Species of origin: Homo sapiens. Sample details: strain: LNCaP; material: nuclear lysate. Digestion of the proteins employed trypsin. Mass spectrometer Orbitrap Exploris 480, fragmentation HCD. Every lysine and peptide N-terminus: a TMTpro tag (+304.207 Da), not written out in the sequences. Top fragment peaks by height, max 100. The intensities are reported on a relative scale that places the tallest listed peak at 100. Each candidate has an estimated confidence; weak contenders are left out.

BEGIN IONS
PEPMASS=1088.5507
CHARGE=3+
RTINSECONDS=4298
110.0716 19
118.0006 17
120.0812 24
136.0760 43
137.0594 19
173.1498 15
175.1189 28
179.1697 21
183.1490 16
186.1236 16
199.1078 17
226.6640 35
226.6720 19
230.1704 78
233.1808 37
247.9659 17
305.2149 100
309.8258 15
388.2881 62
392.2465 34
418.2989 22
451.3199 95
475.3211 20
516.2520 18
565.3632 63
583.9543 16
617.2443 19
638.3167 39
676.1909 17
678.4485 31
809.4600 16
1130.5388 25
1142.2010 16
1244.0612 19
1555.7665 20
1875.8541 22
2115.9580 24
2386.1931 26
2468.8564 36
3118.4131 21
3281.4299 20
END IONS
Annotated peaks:
451.32  y1
565.36  y2
678.45  y3
392.25  b1
638.32  b3
1130.54  b7
1244.06  b18 2+
136.08  immonium Y
305.21  tag ion
Putative peptide: SMDLSEYIIRGDDEEWNEVLNK
Reliability: 0.90
Formula: C130[13C]14H225N31[15N]4O48S
Mass error: -0.3 ppm
Intensity explained: 37%
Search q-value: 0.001
Protein: RNA cytidine acetyltransferase (NAT10, Q9H0A0)
Residues: 957-978
Protein's organism: Homo sapiens
Measured neutral mass: 3262.630 Da
Order not fixed by the main ion series: M2-D3, L4-Y7, I8-E18